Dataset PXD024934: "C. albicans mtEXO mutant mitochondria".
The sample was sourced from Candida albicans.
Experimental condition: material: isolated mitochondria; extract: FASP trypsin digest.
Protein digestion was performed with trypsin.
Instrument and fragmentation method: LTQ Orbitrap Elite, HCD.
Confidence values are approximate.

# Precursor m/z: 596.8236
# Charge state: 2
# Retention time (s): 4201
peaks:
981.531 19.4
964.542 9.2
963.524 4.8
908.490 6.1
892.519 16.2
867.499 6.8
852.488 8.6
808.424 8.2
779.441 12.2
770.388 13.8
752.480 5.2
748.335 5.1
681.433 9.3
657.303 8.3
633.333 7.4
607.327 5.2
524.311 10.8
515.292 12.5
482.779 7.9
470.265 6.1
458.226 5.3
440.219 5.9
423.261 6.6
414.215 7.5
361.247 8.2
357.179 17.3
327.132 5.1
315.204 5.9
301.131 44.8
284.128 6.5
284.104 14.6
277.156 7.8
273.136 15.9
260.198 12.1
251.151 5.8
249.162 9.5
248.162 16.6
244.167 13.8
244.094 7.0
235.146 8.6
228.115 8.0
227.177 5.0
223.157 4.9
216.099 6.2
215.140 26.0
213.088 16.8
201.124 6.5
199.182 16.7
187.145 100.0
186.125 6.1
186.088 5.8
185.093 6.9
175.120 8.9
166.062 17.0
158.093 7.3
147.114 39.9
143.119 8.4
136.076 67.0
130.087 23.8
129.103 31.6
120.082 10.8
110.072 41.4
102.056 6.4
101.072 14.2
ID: YHLDQLYIK
Certainty: 0.99
Mass error: +3.2 ppm
Explained intensity: 44%
Protein's organism: Candida albicans
Precursor neutral mass: 1191.633 Da
Matched peaks: immonium Y = 136.076 | b2 = 301.131 | immonium H = 110.072 | y1 = 147.114 | y1-H2O = 129.103 | y1-NH3 = 130.087 | internal LDQ = 357.179 | y7 = 892.519 | a2 = 273.136 | immonium Q = 101.072 | b6 = 770.388 | y8^2 = 515.292 | y6 = 779.441 | y2 = 260.198 | b5 = 657.303 | b3 = 414.215 | y3 = 423.261 | internal LDQL = 470.265 | b7-H2O^2 = 458.226